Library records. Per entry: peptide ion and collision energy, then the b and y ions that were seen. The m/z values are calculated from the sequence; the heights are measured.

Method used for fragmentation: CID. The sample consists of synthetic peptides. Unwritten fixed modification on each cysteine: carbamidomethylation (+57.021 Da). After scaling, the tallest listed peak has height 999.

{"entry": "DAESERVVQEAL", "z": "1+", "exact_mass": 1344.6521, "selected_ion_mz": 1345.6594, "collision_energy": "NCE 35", "mzs": [403.146, 460.240, 532.189, 559.309, 658.377, 688.290, 787.358, 814.478, 886.427, 943.521, 1014.485, 1030.553, 1143.528, 1159.595, 1214.565, 1230.632], "intensities": [1, 2, 3, 1, 1, 32, 10, 141, 17, 20, 35, 262, 181, 28, 60, 999], "label": ["b4", "y4", "b5", "y5", "y6", "b6", "b7", "y7", "b8", "y8", "b9", "y9", "b10", "y10", "b11", "y11"]}

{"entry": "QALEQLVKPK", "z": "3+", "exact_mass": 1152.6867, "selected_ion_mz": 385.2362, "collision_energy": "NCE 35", "mzs": [147.113, 186.634, 200.103, 236.168, 244.166, 292.710, 313.187, 372.261, 421.261, 442.230, 455.771, 471.329, 477.803, 504.298, 513.321, 584.413, 683.372, 712.472, 782.441, 841.514, 910.536], "intensities": [26, 37, 38, 159, 169, 290, 124, 275, 725, 62, 15, 999, 516, 306, 117, 377, 10, 18, 4, 1, 1], "label": ["y1", "y3++", "b2", "y4++", "y2", "y5++", "b3", "y3", "y7++", "b4", "b8++", "y4", "y8++", "b9++", "y9++", "y5", "b6", "y6", "b7", "y7", "b8"]}

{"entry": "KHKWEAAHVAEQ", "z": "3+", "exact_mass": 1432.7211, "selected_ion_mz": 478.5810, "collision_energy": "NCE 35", "mzs": [147.076, 266.161, 276.119, 290.671, 292.145, 347.156, 355.193, 363.182, 390.711, 394.256, 426.230, 427.704, 446.225, 494.759, 520.743, 544.293, 579.812, 580.335, 583.283, 584.791, 644.333, 653.320, 654.321, 709.378, 725.358, 780.415, 851.452, 854.400, 988.511, 1040.480, 1168.575], "intensities": [111, 45, 44, 8, 1, 44, 53, 16, 21, 9, 13, 16, 44, 50, 20, 130, 273, 445, 9, 46, 999, 721, 434, 13, 25, 2, 3, 5, 1, 15, 2], "label": ["y1", "b2", "y2", "b4++", "y5++", "y3", "b5++", "y7++", "b6++", "b3", "b7++", "y8++", "y4", "b8++", "y9++", "b9++", "b10++", "b4", "y5", "y10++", "b11++", "y11++", "y6", "b5", "y7", "b6", "b7", "y8", "b8", "y9", "y10"]}

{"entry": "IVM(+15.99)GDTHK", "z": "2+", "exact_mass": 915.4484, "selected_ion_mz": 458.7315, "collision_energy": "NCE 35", "mzs": [147.113, 213.160, 250.627, 279.138, 352.655, 360.195, 385.219, 385.679, 402.189, 532.244, 557.268, 633.291, 704.303, 770.350, 803.372], "intensities": [16, 267, 32, 20, 266, 164, 124, 124, 389, 130, 541, 62, 999, 125, 109], "label": ["y1", "b2", "y4++", "y5++", "y6++", "b3", "y3", "b7++", "y7++", "b5", "y5", "b6", "y6", "b7", "y7"]}

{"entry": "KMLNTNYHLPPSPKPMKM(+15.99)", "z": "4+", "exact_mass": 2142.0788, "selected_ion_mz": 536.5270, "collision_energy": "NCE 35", "mzs": [166.053, 187.117, 213.098, 217.450, 244.138, 249.801, 260.143, 261.624, 278.812, 294.148, 311.163, 343.514, 372.527, 373.227, 374.198, 381.208, 404.878, 417.714, 425.189, 426.895, 433.215, 437.229, 466.240, 466.241, 481.249, 487.270, 498.590, 501.745, 514.767, 519.263, 522.241, 552.946, 558.287, 571.309, 588.317, 590.960, 606.813, 617.320, 628.655, 639.839, 650.336, 655.340, 660.018, 672.335, 698.856, 702.360, 721.370, 747.382, 747.389, 778.392, 811.430, 828.915, 834.421, 859.956, 865.424, 885.937, 925.476, 931.474, 942.479, 989.524, 1002.483, 1028.527, 1115.567, 1141.611, 1212.619, 1278.670, 1309.672, 1396.704], "intensities": [102, 3, 30, 62, 41, 6, 20, 85, 27, 64, 13, 37, 22, 35, 104, 23, 20, 40, 34, 172, 62, 33, 123, 123, 116, 51, 31, 379, 999, 290, 704, 84, 423, 344, 43, 167, 223, 79, 315, 250, 85, 71, 157, 641, 340, 106, 345, 150, 150, 95, 64, 133, 27, 30, 100, 258, 55, 88, 75, 20, 39, 92, 191, 7, 1, 1, 2, 4], "label": ["y1", "b3++", "y3++", "y5+++", "b4++", "y6+++", "b2", "y4++", "y7+++", "y2", "y8+++", "y9+++", "b9+++", "b3", "y6++", "y10+++", "b10+++", "y7++", "y3", "y11+++", "b7++", "b11+++", "b12+++", "y8++", "y12+++", "b4", "b13+++", "b8++", "y9++", "y13+++", "y4", "y14+++", "b9++", "y10++", "b5", "y15+++", "b10++", "b16+++", "y16+++", "y11++", "y5", "b11++", "b17+++", "y17+++", "b12++", "b6", "y12++", "b13++", "y6", "y13++", "b14++", "y14++", "y7", "b15++", "b7", "y15++", "b16++", "y8", "y16++", "b17++", "b8", "y9", "b9", "y10", "b10", "y11", "b11", "b12"]}

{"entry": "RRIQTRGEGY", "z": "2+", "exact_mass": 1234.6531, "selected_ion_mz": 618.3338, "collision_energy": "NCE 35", "mzs": [239.103, 313.210, 328.204, 405.691, 406.254, 426.294, 434.765, 499.286, 527.797, 540.283, 554.352, 581.268, 655.400, 682.315, 810.374, 811.501, 923.458, 1079.559], "intensities": [25, 34, 22, 38, 187, 141, 423, 598, 525, 999, 31, 49, 21, 38, 42, 18, 189, 95], "label": ["y2", "b2", "b5++", "y7++", "b6++", "b3", "b7++", "b8++", "b9++", "y9++", "b4", "y5", "b5", "y6", "y7", "b6", "y8", "y9"]}